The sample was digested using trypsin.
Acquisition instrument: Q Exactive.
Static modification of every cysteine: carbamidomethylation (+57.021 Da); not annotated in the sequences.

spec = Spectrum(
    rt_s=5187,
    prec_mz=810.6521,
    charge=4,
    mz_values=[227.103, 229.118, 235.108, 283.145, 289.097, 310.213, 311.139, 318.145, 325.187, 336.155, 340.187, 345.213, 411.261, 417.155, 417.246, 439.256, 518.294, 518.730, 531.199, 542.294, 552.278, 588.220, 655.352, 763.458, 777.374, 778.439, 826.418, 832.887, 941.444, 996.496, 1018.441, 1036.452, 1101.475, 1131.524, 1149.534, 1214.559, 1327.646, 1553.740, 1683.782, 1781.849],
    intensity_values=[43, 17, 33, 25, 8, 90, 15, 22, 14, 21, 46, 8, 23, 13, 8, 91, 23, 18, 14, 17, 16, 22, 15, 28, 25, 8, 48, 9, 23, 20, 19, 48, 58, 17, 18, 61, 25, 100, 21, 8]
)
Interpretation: YATICQQNGLVPIVEPEILCDGNHTLER (confidence 0.99)
Modifications: only the fixed ones; Calculated monoisotopic mass: 3238.5751 Da; Precursor error: +1.3 ppm; Share of listed intensity explained: 81%; Precursor neutral mass: 3238.579 Da
Assigned peaks:
y3 +LER 417.246
y4 +T 518.294
y5 +H 655.352
y7 +GN 826.418
y8 +D 941.444
y9 +C 1101.475
y10 +L 1214.559
y11 +I 1327.646
y13 +PE 1553.740
y13++ 777.374
y15 +VE 1781.849
y17++ +PI 996.496
b2 +YA 235.108
b3 +T 336.155
b9 1036.452
b10 +L 1149.534
y14-H2O++ 832.887
b3-H2O 318.145
b9-H2O 1018.441
b10-H2O 1131.524
EP internal 227.103
VE internal 229.118
CQ internal 289.097
LVP internal 310.213
PEI internal 340.187
CQQ internal 417.155
PIVE internal 439.256
CQQN internal 531.199